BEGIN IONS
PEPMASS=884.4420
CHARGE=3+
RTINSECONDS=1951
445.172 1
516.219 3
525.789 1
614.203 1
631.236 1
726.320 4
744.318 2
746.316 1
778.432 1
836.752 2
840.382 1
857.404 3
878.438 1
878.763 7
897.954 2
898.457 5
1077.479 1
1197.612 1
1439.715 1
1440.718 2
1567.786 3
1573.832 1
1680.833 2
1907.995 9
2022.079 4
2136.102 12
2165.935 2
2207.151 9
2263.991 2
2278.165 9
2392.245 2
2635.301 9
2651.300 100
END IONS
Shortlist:
1) SGDNAADLLNLQNQFGNTPLHNAAR, 99%
Modified residues: none
Elemental formula: C111H175N37O39
Monoisotopic mass: 2650.2848 Da
Precursor mass error: +7.3 ppm
Matched intensity: 83%
Species: Phytophthora nicotianae
Neutral mass: 2650.304 Da
Order not fixed by the main ion series: S1-D3, N13-Q14, F15-T18, P19-R25
Annotated peaks:
m/z 778.432: y7
m/z 1197.612: y11
m/z 1439.715: y13
m/z 1567.786: y14
m/z 1680.833: y15
m/z 897.954: y16²⁺
m/z 1907.995: y17
m/z 2136.102: y19
m/z 2207.151: y20
m/z 2278.165: y21
m/z 2392.245: y22
m/z 445.172: b5
m/z 631.236: b7
m/z 744.318: b8
m/z 857.404: b9
m/z 614.203: b7-NH3
m/z 840.382: b9-NH3
m/z 878.438: precursor-H2O³⁺
m/z 878.763: precursor-NH3³⁺
m/z 2651.300: precursor
m/z 1440.718: y13 13C

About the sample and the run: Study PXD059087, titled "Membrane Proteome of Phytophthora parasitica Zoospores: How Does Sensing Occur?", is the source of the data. The sample derives from Phytophthora nicotianae. Sample conditions: material: zoospore flagella membrane fraction; time: zoospore stage; medium: V8 liquid medium, then 2% water agar for 7 days, zoospores released in water; extract: membrane-enriched (Mem-PER), SDS-PAGE gel band in-gel tryptic digest. Digest: trypsin. The data come from timsTOF Pro.